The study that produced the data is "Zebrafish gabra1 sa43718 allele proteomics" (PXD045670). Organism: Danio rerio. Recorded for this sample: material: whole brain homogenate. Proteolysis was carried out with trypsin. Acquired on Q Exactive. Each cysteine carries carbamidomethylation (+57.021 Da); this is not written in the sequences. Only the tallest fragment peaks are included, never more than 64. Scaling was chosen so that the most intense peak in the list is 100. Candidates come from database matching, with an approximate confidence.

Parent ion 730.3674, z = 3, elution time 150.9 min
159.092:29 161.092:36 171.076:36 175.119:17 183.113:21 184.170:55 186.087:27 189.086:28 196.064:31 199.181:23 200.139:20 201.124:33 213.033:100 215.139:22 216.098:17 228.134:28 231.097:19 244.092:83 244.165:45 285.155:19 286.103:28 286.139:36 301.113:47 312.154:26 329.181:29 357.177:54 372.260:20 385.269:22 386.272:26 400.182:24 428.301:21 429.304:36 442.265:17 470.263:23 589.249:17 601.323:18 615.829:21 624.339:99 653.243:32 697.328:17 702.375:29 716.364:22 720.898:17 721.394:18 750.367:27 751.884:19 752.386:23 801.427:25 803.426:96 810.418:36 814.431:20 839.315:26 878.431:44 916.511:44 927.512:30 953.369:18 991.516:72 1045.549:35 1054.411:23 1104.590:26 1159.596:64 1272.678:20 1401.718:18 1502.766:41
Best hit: STDGQVVTELNEITTNDKPK - very strong, 99%
PTMs: none | Molecular formula: C91H153N25O37 | Calculated monoisotopic mass: 2188.0859 Da | Intensity explained: 38% | Backbone bonds with an ion: 13 of 19 | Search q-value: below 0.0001 | Measured neutral mass: 2188.080 Da
What each peak is: 161.092: a2; 171.076: b2-H2O; 189.086: b2; 244.165: y2; 285.155: int GQV; 286.103: b3-H2O; 301.113: int DGQ; 357.177: int ELN; 372.260: y3; 400.182: int DGQV; 470.263: y4-NH3; 601.323: y5; 702.375: y6; 751.884: y13++; 752.386: y13++ 13C; 801.427: y14++; 803.426: y7; 916.511: y8; 1045.549: y9; 1159.596: y10; 1272.678: y11; 1401.718: y12; 1502.766: y13